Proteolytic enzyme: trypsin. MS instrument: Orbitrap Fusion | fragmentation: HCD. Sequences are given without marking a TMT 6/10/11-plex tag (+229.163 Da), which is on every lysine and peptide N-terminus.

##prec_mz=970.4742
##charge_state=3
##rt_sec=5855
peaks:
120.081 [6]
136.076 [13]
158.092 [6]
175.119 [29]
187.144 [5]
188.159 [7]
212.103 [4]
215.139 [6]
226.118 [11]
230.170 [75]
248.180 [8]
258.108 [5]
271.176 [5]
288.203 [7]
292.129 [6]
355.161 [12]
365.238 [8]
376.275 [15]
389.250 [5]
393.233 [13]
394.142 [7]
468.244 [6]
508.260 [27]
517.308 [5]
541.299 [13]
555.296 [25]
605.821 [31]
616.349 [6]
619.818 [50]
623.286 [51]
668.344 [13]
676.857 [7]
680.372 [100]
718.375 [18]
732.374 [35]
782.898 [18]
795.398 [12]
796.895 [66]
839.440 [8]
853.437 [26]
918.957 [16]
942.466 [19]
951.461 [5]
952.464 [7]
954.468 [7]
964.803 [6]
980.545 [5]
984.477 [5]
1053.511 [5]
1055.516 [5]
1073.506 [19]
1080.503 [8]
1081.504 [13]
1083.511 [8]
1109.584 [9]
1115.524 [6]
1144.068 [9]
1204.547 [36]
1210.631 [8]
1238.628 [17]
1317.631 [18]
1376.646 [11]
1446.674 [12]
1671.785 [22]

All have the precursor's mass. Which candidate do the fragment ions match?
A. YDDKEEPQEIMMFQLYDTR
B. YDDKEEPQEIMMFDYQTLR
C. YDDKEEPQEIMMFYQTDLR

Answer: B

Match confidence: secure, 99%
Peak assignments: 120.081: immonium F, 136.076: immonium Y, 158.092: y1-NH3+, 175.119: y1+, 187.144: TL-CO internal, 215.139: TL internal, 226.118: PQ internal, 230.170: cleaved tag, 258.108: QE internal, 271.176: y2-NH3+, 288.203: y2+, 292.129: YQ internal, 355.161: EPQ internal, 365.238: a1+, 389.250: y3+, 393.233: b1+, 394.142: MFD internal, 468.244: PQEI internal, 508.260: b2+, 517.308: y4+, 555.296: b5++, 616.349: KEE internal, 619.818: b6++, 623.286: b3+, 668.344: b7++, 680.372: y5+, 732.374: b8++, 795.398: y6+, 796.895: b9++, 853.437: b10++, 918.957: b11++, 942.466: y7+, 964.803: precursor-NH3+++, 980.545: b4+, 984.477: b12++, 1073.506: y8+, 1109.584: b5+, 1115.524: b14++, 1144.068: y16++, 1204.547: y9+, 1210.631: a6+, 1238.628: b6+, 1317.631: y10+, 1446.674: y11+, 1671.785: y13+